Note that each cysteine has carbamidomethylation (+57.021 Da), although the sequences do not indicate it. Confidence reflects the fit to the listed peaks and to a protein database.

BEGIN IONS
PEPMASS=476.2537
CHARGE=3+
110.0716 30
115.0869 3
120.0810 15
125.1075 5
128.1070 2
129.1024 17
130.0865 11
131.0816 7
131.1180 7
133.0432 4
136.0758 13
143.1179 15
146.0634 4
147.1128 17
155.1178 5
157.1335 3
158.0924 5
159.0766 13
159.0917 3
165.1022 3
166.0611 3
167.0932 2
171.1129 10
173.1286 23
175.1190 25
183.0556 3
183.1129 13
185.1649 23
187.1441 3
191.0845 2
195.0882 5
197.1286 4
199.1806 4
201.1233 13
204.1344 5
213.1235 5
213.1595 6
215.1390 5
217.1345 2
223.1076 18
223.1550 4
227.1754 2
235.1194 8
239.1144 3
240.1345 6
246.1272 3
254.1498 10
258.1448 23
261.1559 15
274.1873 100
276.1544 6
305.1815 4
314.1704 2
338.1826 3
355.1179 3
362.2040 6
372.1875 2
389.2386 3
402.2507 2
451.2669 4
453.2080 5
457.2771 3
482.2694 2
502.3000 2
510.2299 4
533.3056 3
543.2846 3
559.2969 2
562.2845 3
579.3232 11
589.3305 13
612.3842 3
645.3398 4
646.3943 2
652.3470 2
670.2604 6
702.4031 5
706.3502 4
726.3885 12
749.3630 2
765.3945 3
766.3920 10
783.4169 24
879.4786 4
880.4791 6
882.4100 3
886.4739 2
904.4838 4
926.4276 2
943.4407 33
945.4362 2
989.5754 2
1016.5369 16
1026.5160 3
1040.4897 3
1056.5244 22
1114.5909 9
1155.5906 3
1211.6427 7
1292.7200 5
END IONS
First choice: LSAVLCGHSLDVR
Estimated probability: 0.99
Formula: C60H103N19O19S; Monoisotopic mass: 1425.7398 Da; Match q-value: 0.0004; Observed mass: 1425.739 Da
Fragment annotation: 175.1190 = y1 +R; 274.1873 = y2 +V; 502.3000 = y4 +LD; 589.3305 = y5 +S; 726.3885 = y6 +H; 783.4169 = y7 +G; 943.4407 = y8 +C; 1056.5244 = y9 +L; 1155.5906 = y10 +V; 201.1233 = b2 +LS; 158.0924 = y1-NH3; 372.1875 = y3-NH3; 765.3945 = y7-H2O; 183.1129 = b2-H2O; 254.1498 = b3-H2O; 173.1286 = a2; 131.0816 = int SA-CO; 143.1179 = int AV-CO; 159.0766 = int SA; 167.0932 = int GH-CO; 171.1129 = int AV; 185.1649 = int VL-CO; 195.0882 = int GH; 213.1595 = int VL; 240.1345 = int SAV-H2O; 258.1448 = int SAV; 338.1826 = int HSL; 355.1179 = int CGH; 453.2080 = int HSLD; 110.0716 = immonium H; 133.0432 = immonium C(cam)

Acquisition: Species in the dataset: Spodoptera frugiperda and Trichoplusia ni. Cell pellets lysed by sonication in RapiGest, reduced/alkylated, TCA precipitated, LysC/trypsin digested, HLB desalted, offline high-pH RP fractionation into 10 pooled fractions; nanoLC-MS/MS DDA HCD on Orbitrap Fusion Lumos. Sample conditions: strain: Sf21; material: cells; extract: tryptic peptides, high pH reversed-phase prefractionated; method: MaxQuant Andromeda peak list, HCD FTMS. The protease here was trypsin. Where isotope peaks gave a fragment's charge, it was converted to its singly charged m/z.